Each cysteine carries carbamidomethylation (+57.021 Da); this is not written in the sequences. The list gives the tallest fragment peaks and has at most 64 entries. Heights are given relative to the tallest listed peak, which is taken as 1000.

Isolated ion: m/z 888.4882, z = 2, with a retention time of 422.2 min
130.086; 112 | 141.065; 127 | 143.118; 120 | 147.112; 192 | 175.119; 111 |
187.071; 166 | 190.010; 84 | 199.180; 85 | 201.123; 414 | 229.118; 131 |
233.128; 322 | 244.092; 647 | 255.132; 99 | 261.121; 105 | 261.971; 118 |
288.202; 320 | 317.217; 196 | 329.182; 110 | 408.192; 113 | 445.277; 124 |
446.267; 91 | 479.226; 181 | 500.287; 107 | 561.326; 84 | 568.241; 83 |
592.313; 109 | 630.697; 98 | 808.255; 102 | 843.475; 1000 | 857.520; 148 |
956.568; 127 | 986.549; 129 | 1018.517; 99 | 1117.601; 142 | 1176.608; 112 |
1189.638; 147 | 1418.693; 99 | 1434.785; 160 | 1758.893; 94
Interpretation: DLLPYFALPFVPDLR [0.99]
Monoisotopic mass: 1774.9658 Da
Error: -2.2 ppm
Share of listed intensity explained: 38%
From protein: LisH domain-containing protein ARMC9 (TRIADDRAFT_57604, B3RZX0)
Neutral mass: 1774.962 Da
Residues the ladder does not order: D1-L2, P4-A7, P9-V11, P12-D13
Identified fragments: 175.12 is y1; 201.12 is a2; 229.12 is b2; 288.20 is y2; 408.19 is int PYF; 500.29 is y4; 592.31 is int PYFAL; 843.48 is y7; 956.57 is y8; 1434.79 is y12

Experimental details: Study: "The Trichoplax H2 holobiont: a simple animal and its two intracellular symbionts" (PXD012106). Sampled organism(s): Trichoplax sp. H2. Metaproteomics of whole Trichoplax H2 animals hosting two intracellular bacterial symbionts. Pooled samples of 10 or 30 individuals were analysed to characterise symbiont physiology. No experimental contrast between conditions is designed. Recorded for this sample: material: whole animals. Proteolysis was carried out with trypsin. Acquired on Q Exactive with HCD.